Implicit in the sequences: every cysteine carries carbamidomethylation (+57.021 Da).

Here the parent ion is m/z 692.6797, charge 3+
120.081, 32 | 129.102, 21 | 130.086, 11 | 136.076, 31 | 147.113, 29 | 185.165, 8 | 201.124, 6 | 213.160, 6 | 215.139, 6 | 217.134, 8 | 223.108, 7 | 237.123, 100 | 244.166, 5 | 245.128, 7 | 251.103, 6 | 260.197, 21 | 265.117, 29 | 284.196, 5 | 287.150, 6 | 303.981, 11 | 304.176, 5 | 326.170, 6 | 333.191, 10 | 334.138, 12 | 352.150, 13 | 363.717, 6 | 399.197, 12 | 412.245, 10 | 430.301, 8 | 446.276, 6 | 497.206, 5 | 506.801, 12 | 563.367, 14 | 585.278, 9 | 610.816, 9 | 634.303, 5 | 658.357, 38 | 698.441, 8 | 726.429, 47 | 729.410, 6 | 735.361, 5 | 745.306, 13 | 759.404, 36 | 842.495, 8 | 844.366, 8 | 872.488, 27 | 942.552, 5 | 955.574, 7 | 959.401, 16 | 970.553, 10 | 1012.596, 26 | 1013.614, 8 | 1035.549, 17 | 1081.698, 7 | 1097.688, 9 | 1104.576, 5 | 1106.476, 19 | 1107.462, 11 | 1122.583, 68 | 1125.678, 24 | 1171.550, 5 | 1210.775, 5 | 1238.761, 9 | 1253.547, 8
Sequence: LPRPVYPFFDVCWHDK - 99%
Mods: only the fixed ones; Chemical formula: C100H138N24O23S; Calculated mass: 2075.0087 Da; Explained intensity: 32%; Cleavages seen: 10 of 15; Protein: Tripartite motif-containing protein 72 (TRIM72, Q6ZMU5)
Peaks accounted for:
120.081, 32 <F immonium> | 129.102, 21 <y1-H2O> | 130.086, 11 <y1-NH3> | 136.076, 31 <Y immonium> | 147.113, 29 <y1> | 185.165, 8 <none> | 201.124, 6 <none> | 213.160, 6 <none> | 215.139, 6 <none> | 217.134, 8 <none> | 223.108, 7 <none> | 237.123, 100 <none> | 244.166, 5 <none> | 245.128, 7 <none> | 251.103, 6 <none> | 260.197, 21 <none> | 265.117, 29 <none> | 284.196, 5 <none> | 287.150, 6 <none> | 303.981, 11 <none> | 304.176, 5 <none> | 326.170, 6 <none> | 333.191, 10 <none> | 334.138, 12 <none> | 352.150, 13 <none> | 363.717, 6 <b6²⁺> | 399.197, 12 <y3> | 412.245, 10 <b7²⁺> | 430.301, 8 <none> | 446.276, 6 <none> | 497.206, 5 <none> | 506.801, 12 <none> | 563.367, 14 <b5> | 585.278, 9 <y4> | 610.816, 9 <none> | 634.303, 5 <none> | 658.357, 38 <none> | 698.441, 8 <none> | 726.429, 47 <b6> | 729.410, 6 <none> | 735.361, 5 <none> | 745.306, 13 <y5> | 759.404, 36 <none> | 842.495, 8 <none> | 844.366, 8 <y6> | 872.488, 27 <none> | 942.552, 5 <a8> | 955.574, 7 <none> | 959.401, 16 <y7> | 970.553, 10 <b8> | 1012.596, 26 <none> | 1013.614, 8 <none> | 1035.549, 17 <none> | 1081.698, 7 <none> | 1097.688, 9 <none> | 1104.576, 5 <none> | 1106.476, 19 <y8> | 1107.462, 11 <none> | 1122.583, 68 <none> | 1125.678, 24 <none> | 1171.550, 5 <none> | 1210.775, 5 <none> | 1238.761, 9 <none> | 1253.547, 8 <y9>

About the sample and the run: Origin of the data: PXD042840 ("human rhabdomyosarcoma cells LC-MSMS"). The sample originates from Homo sapiens. The sample: strain: RD cell line; EV-A71 strain H; material: cells; medium: DMEM with 2% FBS; treatment: EV-A71 infection + vehicle (PBS); dose: MOI 0.01; time: 24 h. For digestion, trypsin was used. Instrument: Q Exactive HF (fragmentation by HCD).